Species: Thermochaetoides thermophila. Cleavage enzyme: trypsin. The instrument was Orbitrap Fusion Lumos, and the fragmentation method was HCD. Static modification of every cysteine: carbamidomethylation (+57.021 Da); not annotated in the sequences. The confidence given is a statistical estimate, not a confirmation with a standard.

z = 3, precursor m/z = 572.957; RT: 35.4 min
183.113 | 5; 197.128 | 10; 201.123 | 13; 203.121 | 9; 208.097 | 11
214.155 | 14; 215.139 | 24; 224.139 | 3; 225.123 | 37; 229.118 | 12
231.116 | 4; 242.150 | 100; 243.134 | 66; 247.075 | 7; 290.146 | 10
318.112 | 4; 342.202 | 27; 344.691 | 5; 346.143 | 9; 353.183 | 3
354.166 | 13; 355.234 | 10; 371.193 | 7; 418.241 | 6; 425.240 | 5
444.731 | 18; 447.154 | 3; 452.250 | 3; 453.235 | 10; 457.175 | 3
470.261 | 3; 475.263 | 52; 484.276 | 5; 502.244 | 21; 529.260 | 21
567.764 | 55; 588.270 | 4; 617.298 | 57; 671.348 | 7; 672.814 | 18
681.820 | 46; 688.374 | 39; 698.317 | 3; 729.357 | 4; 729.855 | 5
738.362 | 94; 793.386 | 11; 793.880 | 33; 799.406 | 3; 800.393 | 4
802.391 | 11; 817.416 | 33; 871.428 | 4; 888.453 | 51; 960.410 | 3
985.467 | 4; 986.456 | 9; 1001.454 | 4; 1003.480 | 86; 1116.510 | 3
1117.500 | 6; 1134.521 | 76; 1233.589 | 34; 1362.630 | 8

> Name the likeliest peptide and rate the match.
  IQLEVMDAENVGKDR, probability 99%

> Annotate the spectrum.
290.146 → y2
418.241 → y3
475.263 → y4
688.374 → y6
344.691 → y6^2
817.416 → y7
888.453 → y8
444.731 → y8^2
1003.480 → y9
502.244 → y9^2
1134.521 → y10
567.764 → y10^2
1233.589 → y11
617.298 → y11^2
1362.630 → y12
681.820 → y12^2
738.362 → y13^2
802.391 → y14^2
242.150 → b2
355.234 → b3
484.276 → b4
671.348 → y6-NH3
799.406 → y7-H2O
800.393 → y7-NH3
871.428 → y8-NH3
985.467 → y9-H2O
986.456 → y9-NH3
1116.510 → y10-H2O
1117.500 → y10-NH3
672.814 → y12-H2O^2
729.357 → y13-H2O^2
729.855 → y13-NH3^2
793.386 → y14-H2O^2
793.880 → y14-NH3^2
224.139 → b2-H2O
225.123 → b2-NH3
214.155 → a2
201.123 → internal-EV-CO
203.121 → internal-VM-CO
215.139 → internal-LE-CO
229.118 → internal-EV
231.116 → internal-VM
243.134 → internal-LE
247.075 → internal-MD
318.112 → internal-MDA
342.202 → internal-LEV
346.143 → internal-VMD
353.183 → internal-QLE-H2O
371.193 → internal-QLE
447.154 → internal-MDAE
470.261 → internal-QLEV

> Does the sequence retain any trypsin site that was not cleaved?
The missed-cleavage count is 1, with no cut after K13.

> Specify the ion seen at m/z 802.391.
m/z 802.391 represents y14^2, namely the last 14 residues (QLEVMDAENVGKDR), charge 2+.

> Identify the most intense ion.
For m/z 242.150, the assignment is b2: the first 2 residues (IQ), charge 1+.

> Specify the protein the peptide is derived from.
Putative lipid-binding protein (CTHT_0056130, G0SC68, Chaetomium thermophilum), residues 785 to 799.